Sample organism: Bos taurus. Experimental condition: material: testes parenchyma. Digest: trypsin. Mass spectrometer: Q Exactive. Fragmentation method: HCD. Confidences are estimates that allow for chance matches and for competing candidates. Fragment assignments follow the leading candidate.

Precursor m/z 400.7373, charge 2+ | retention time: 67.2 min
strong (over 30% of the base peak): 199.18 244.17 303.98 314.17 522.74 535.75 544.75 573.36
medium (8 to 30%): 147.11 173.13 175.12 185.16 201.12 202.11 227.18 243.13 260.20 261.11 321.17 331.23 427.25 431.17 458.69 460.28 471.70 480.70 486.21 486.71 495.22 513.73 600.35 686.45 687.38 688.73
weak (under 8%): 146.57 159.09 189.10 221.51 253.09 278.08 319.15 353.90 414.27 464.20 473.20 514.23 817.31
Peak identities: {"147.11": "y1 +K", "244.17": "y2 +P", "414.27": "y4 +GL", "600.35": "y5 +W", "687.38": "y6 +S", "201.12": "b2 +LS", "173.13": "a2", "159.09": "imm(W)"}
Likeliest peptide: LSWGLPK [fairly high]
PTMs: none | Chemical formula: C39H61N9O9 | Error: +1.0 ppm | Share of listed intensity explained: 17% | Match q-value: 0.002 | Measured neutral mass: 799.460 Da | Stretches of unproven order: G4-L5